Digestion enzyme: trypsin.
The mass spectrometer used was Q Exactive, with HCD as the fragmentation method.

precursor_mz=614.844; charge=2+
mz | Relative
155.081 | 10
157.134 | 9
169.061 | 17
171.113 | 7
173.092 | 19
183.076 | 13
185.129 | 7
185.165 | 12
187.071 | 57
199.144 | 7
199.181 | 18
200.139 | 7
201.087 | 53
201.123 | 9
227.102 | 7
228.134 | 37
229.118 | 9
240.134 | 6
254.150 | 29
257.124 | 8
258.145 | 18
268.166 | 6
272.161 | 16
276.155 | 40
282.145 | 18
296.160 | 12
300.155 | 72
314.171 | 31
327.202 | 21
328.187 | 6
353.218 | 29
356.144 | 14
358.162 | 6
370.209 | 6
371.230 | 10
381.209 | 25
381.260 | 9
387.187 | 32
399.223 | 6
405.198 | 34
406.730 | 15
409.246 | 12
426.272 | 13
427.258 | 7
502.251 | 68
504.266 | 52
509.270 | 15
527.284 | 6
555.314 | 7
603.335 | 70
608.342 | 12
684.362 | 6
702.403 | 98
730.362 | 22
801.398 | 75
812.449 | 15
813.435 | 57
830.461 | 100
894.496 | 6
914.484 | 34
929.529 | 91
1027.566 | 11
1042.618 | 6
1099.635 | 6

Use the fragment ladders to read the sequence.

Precursor (2+) at m/z 614.844: neutral mass 1227.673 Da.

From the C-terminus, the y series, with water plus one proton (19.018) as its origin:
y2 276.155: +257.137 = maybe E + K, or R + T; order not shown
y3 405.198: +129.043 = E
y4 504.266: +99.068 = V
y5 603.335: +99.069 = V
y6 702.403: +99.068 = V
y7 830.461: +128.058 = Q
y8 929.529: +99.068 = V
y9 1042.618: +113.089 = L/I
y10 1099.635: +57.017 = G
Step from the final y ion to the whole peptide (MH+): 129.05 = E

From a start of one proton (1.007), the b ions read from the N-terminal end:
b? 187.071: +186.064 = maybe W, or A + D, or E + G; order not shown
b? 300.155: +113.084 = L/I
b? 399.223: +99.068 = V
b? 527.284: +128.061 = Q

Result: EGLVQVVVE<gap 257.137>, incomplete where a mass is shown. Mass does not tell L from I, so L stands for either.

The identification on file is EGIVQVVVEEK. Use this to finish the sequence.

257.137 Da is EK, whose residues add up to 257.138.
Calculated mass 1227.671 Da; observed 1227.673 Da.

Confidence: secure, 99%
Peak identities: b2-H2O (169.061), internal GI (171.113), b2 (187.071), internal VV (199.144), internal VQ-CO (200.139), internal VE-CO (201.123), internal VQ (228.134), internal VE (229.118), y2-H2O (258.145), a3 (272.161), y2 (276.155), b3-H2O (282.145), b3 (300.155), internal VQV (327.202), internal VVE (328.187), internal VEE (358.162), a4 (371.230), b4-H2O (381.209), y3-H2O (387.187), b4 (399.223), y3 (405.198), y7-H2O 2+ (406.730), internal VQVV (426.272), internal VVVE (427.258), y4 (504.266), b5-H2O (509.270), b5 (527.284), y5 (603.335), b6-H2O (608.342), y6 (702.403), y7-H2O (812.449), y7-NH3 (813.435), y7 (830.461), y8 (929.529), y9 (1042.618), y10 (1099.635)